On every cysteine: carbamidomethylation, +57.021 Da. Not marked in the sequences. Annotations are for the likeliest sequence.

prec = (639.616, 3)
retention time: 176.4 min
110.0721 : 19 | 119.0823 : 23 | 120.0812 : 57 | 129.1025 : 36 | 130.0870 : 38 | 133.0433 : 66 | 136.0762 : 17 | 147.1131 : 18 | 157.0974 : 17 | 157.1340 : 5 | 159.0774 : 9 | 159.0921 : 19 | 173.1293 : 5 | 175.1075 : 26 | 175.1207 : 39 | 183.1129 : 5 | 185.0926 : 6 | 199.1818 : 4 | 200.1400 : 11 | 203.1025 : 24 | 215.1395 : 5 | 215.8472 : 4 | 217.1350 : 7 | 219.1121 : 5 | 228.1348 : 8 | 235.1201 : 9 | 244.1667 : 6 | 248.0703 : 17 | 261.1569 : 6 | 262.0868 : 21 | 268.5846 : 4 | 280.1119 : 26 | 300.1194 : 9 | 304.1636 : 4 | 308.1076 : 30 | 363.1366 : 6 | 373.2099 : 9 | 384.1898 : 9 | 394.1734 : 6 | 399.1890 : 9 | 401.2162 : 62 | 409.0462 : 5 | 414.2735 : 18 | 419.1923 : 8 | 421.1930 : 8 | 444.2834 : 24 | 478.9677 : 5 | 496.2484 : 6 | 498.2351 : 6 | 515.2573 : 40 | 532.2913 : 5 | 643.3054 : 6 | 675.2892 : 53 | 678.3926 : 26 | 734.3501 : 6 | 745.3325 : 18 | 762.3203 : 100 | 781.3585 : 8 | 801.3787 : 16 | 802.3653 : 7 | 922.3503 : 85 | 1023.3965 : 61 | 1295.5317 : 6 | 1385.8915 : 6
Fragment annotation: y1 +R at 175.12 | y2 +E at 304.16 | y3 +P at 401.22 | y4 +N at 515.26 | y5 +C at 675.29 | y6 +S at 762.32 | y7 +C at 922.35 | y8 +T at 1023.40 | b2 +TT at 203.10 | b3 +C at 363.14 | b7 at 781.36 | y3-NH3 at 384.19 | y4-NH3 at 498.24 | b2-H2O at 185.09 | a2 at 175.11 | internal-SA at 159.08 | internal-LT at 215.14 | internal-CS at 248.07 | internal-TC at 262.09 | internal-CF-CO at 280.11 | internal-CF at 308.11 | internal-SALT at 373.21 | internal-CFL at 421.19 | imm F at 120.08 | imm C(cam) at 133.04
Best candidate: TTCFLSALTCSCNPER (0.99)
Mods: only the fixed ones; Explained intensity: 63%; Bond coverage: 11 of 15; From protein: Lysine-specific demethylase 5A (KDM5A, P29375); Location: 681-696; Taxon: Homo sapiens; Order not shown by the fragments: F4-A7

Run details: Species of origin: Homo sapiens. Recorded for this sample: strain: HEK293T; material: cells; method: Q Exactive, data-dependent MS/MS. Digestion: trypsin. Ions fragmented via HCD.